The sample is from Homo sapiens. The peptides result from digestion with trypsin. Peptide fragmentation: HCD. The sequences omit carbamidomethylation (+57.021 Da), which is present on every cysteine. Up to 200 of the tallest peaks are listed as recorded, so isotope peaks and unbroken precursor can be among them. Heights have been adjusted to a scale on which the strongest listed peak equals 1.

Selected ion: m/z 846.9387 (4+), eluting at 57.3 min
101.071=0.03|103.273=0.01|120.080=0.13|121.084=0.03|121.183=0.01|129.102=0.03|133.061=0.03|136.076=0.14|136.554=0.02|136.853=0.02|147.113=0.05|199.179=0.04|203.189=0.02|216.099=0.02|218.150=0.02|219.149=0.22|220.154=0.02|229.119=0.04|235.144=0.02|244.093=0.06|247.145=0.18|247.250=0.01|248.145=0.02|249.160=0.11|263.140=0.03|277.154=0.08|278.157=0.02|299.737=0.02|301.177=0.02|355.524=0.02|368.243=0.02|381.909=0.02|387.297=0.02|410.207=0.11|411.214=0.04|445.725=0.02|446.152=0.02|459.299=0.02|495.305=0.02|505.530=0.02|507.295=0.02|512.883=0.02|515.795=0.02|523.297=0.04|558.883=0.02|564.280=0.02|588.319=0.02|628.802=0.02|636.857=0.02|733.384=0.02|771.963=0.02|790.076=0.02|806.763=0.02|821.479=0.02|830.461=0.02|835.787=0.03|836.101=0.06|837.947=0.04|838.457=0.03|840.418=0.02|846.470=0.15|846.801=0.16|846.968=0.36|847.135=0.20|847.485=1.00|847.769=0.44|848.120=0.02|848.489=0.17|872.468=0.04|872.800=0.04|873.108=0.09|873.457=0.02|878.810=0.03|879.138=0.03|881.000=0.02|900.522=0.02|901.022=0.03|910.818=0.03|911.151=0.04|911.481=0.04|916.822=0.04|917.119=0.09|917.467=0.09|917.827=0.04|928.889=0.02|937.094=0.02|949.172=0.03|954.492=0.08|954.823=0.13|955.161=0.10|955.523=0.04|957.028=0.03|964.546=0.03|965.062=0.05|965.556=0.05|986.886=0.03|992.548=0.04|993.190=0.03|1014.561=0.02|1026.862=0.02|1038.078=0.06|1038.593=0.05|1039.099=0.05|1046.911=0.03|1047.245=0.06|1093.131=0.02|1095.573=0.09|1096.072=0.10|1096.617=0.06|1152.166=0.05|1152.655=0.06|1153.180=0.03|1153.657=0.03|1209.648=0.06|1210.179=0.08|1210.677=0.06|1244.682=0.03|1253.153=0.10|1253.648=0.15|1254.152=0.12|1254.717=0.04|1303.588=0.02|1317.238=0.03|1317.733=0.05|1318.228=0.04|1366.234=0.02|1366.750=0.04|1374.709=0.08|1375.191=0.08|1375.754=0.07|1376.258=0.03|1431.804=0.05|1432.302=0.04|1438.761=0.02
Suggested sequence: FVYLLDQSDLDFQEELEVARLREEVVTK picked at isotope +1
P(correct): 0.85
Other candidates: FVYLLDQ[Deamidated]SDLDFQEELEVARLREEVVTK (0.05)
Mods: none | Monoisotopic mass: 3382.7297 Da | Intensity explained: 28% | Backbone bonds with an ion: 10 of 27 | Species: Homo sapiens | Residues whose order the peaks leave open: F1-V2, D6-Q7, D9-L10, Q13-T27
Fragment assignments (first sequence): 101.07 = immonium Q; 120.08 = immonium F; 121.08 = immonium F+i; 129.10 = y1-H2O; 136.08 = immonium Y; 147.11 = y1; 219.15 = a2; 220.15 = a2+i; 247.15 = b2; 248.15 = b2+i; 410.21 = b3; 411.21 = b3+i; 446.15 = int DQSD; 523.30 = b4; 733.38 = b6-H2O; 806.76 = y20^3; 835.79 = y21^3; 954.49 = y24^3; 954.82 = y24^3+i; 955.16 = y24^3+2i; 955.52 = y16-H2O^2; 964.55 = y16^2; 1038.08 = y17^2; 1095.57 = y18^2; 1096.07 = y18^2+i; 1209.65 = y20^2; 1253.15 = y21^2; 1253.65 = y21^2+i; 1254.15 = y21^2+2i; 1374.71 = y23^2